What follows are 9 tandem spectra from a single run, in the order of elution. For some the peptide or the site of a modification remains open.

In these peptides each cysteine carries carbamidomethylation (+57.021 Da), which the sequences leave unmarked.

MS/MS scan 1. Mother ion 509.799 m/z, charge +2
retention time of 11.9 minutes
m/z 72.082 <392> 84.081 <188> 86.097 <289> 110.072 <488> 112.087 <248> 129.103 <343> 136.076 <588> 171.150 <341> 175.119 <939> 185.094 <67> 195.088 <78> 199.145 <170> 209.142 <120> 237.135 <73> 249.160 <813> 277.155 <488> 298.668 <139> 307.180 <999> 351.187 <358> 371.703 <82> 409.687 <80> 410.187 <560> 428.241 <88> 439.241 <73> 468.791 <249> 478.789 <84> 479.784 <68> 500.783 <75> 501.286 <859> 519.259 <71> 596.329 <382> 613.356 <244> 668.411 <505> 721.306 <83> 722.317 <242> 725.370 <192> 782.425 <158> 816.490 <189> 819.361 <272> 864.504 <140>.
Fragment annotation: none made
First choice: no peptide assigned

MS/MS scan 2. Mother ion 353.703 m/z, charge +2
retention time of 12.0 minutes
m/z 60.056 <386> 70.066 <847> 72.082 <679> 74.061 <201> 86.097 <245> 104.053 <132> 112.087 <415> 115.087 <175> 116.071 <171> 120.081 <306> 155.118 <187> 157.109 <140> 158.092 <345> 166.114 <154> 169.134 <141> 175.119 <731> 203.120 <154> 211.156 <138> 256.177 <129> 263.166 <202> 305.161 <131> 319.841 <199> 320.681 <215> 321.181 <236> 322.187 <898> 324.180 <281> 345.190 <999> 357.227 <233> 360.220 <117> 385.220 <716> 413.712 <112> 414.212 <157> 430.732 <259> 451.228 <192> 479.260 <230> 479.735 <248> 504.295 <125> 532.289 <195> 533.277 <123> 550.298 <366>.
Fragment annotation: none made
First choice: no peptide assigned

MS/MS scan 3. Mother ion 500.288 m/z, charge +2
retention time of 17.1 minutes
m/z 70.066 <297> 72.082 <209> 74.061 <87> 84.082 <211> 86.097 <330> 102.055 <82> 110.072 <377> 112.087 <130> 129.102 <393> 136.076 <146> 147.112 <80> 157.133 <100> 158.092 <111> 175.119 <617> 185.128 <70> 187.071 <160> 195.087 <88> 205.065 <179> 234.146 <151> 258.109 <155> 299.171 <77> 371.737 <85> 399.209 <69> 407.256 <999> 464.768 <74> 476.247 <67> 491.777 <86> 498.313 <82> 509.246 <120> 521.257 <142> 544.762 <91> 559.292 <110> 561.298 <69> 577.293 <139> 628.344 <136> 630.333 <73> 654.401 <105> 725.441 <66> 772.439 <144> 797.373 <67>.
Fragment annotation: y1 175.119, y7^2 371.737, y8^2 407.256, y9^2 464.768, b2 187.071, b3 258.109, y1-NH3 158.092, y4-NH3 498.313, y6-NH3 654.401, y7-NH3 725.441, precursor-NH3^2 491.777, internal AL-CO 157.133, internal AL 185.128, internal AAGV 299.171, V immonium 72.082, L/I immonium 86.097, R-NH3 immonium 112.087
First choice: ADAAGVALRR
Match probability: 80%
Other candidates: something unlisted (20%)

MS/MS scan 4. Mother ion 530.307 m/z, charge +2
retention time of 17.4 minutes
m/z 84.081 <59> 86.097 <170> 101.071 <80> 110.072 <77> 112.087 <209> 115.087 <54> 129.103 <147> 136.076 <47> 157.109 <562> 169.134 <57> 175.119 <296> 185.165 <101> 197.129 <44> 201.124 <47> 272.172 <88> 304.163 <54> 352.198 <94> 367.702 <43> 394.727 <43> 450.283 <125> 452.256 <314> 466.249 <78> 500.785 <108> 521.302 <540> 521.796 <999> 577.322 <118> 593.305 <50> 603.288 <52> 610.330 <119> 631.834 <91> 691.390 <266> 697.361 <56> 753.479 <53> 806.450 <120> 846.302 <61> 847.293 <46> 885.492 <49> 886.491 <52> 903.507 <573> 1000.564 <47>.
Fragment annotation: none made
First choice: not identified

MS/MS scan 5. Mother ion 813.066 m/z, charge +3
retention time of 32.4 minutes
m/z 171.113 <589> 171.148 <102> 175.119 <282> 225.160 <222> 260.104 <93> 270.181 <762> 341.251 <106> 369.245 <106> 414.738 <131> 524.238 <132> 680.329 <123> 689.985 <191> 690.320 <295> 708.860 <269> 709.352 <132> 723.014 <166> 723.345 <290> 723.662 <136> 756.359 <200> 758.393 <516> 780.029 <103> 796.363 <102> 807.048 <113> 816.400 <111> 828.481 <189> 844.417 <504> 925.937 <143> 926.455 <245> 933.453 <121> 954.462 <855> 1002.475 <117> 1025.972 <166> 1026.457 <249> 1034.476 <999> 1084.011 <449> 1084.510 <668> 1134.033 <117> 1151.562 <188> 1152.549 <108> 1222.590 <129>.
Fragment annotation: y1 175.119, y8 828.481, y14^2 708.860, y15^2 758.393, y17^2 844.417, y19^2 954.462, y20^2 1034.476, y21^2 1084.011, y21^3 723.014, b2 171.113, b3 270.181, y20-NH3^2 1025.972, b10-H2O 1002.475, internal VC 260.104, y21^3 M+1 723.345, y21^2 M+1 1084.510
First choice: VAVVCGYGDVGKGCADALRGQGAR with an M+1 precursor
Match probability: 90%

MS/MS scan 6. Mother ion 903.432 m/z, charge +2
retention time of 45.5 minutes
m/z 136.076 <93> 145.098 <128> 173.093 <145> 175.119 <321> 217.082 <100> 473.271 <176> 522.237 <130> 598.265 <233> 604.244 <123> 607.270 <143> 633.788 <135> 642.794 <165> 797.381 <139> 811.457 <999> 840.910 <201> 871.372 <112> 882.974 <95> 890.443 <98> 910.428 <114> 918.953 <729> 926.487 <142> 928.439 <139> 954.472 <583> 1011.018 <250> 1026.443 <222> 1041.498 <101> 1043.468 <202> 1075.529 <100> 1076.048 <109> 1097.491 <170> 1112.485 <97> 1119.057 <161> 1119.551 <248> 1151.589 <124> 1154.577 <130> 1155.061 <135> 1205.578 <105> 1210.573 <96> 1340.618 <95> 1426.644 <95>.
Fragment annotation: none made
First choice: no reliable match

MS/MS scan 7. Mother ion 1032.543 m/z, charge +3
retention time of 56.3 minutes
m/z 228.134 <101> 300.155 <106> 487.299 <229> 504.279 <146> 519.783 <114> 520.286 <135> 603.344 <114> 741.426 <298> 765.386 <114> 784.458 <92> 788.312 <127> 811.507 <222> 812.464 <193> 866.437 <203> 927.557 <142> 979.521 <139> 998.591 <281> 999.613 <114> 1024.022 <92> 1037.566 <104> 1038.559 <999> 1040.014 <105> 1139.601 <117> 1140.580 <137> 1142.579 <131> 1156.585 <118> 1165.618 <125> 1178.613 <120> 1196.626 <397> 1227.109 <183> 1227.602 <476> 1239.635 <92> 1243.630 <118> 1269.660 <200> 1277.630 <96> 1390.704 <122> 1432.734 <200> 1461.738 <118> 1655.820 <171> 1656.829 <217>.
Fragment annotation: none made
First choice: no peptide assigned

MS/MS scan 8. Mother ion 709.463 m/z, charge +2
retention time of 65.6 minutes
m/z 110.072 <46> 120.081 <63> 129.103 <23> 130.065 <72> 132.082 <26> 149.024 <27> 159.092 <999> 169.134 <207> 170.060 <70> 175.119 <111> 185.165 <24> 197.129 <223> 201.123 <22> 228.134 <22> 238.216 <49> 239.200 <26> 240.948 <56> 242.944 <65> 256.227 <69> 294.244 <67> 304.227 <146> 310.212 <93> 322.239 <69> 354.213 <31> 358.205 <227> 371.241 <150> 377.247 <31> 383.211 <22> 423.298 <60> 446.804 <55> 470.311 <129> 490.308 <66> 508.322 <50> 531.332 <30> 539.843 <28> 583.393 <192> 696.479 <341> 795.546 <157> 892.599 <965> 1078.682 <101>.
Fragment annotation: none made
First choice: no reliable match

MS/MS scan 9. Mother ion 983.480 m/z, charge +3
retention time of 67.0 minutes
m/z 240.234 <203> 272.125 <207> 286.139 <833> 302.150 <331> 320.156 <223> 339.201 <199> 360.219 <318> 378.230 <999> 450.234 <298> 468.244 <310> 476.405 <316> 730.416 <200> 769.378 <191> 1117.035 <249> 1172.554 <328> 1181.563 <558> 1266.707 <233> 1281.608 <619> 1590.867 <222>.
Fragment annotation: none made
First choice: no peptide assigned

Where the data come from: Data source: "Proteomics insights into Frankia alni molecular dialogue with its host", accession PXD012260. Source organism: Frankia alni ACN14a. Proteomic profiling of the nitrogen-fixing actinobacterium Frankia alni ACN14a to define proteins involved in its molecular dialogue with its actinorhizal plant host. Recorded for this sample: strain: ACN14a. Protease: trypsin. Tandem mass spectra were obtained on Q Exactive.